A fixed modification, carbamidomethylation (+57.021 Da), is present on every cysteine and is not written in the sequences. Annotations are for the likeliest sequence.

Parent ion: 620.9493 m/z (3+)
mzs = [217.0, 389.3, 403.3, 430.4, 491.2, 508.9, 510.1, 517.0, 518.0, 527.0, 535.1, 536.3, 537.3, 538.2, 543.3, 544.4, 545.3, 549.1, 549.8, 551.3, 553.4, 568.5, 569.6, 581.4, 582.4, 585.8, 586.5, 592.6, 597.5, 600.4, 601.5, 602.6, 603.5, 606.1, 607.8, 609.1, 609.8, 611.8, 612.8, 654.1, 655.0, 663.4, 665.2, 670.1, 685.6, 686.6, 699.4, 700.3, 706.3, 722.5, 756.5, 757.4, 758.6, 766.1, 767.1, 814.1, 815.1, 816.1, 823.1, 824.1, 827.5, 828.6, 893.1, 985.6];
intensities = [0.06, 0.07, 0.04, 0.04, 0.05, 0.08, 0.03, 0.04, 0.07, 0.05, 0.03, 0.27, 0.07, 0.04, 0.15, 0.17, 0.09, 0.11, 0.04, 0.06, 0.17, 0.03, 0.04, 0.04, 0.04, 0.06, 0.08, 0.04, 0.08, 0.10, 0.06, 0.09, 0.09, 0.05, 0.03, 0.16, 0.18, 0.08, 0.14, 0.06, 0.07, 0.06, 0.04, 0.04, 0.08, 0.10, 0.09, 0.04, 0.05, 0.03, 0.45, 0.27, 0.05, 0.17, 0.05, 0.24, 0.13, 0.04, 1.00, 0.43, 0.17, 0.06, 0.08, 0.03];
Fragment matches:
ion	m/z
b2	217.0
y3	389.3
b4	491.2
b9-H2O(2+)	508.9
b9(2+)	518.0
y4	536.3
y4 iso1	537.3
b10-H2O(2+)	544.4
y14(3+)	549.1
b10(2+)	553.4
y11-H2O(2+)	612.8
b12(2+)	663.4
y5	699.4
y5 iso1	700.3
y6	756.5
y6 iso1	757.4
y13(2+)	766.1
y14-H2O(2+)	814.1
y14(2+)	823.1
y7	827.5
y7 iso1	828.6
y9	985.6
Possible identities: {"SENCKPCGTAGYFTIR": "firm"}
PTMs: only the fixed ones; Elemental formula: C78H121N23O26S2; Calculated mass: 1859.8295 Da; Precursor error: -1.8 ppm; Intensity explained: 55%; Cleavages seen: 9 of 15; Protein match: Signal peptide, CUB and EGF-like domain-containing protein 1 (CGI_10004590, K1PHT2); Position in protein: 1168-1183; Organism: Magallana gigas; Order not fixed by the main ion series: S1-E2, K5-C7, G8-T9, T14-R16

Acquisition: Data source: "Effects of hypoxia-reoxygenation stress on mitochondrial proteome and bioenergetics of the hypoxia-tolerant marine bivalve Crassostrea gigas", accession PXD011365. Sample organism: Magallana gigas. Recorded for this sample: material: gill mitochondria; extract: phosphoprotein-enriched mitochondrial proteins. Peptides were generated by digestion with trypsin. Expect fragment mass errors of up to 0.5 m/z.